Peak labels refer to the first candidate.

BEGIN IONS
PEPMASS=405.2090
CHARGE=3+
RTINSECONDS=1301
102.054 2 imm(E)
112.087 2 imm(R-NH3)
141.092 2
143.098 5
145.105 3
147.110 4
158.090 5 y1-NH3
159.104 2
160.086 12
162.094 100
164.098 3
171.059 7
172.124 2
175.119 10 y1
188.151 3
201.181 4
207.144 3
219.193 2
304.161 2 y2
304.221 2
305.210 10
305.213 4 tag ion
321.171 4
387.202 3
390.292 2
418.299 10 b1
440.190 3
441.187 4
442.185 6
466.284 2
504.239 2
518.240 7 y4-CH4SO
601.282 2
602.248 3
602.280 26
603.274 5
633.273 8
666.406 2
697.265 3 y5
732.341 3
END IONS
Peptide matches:
1) [+304.2054]-LVDM[+15.9949]MER - 0.45
2) [+304.2054]-LVDMM[+15.9949]ER - 0.45
Localization is not certain.
Measured neutral mass: 1212.605 Da

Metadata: The sample material stems from Mus musculus. The digestion used trypsin. Acquisition instrument: TripleTOF 5600.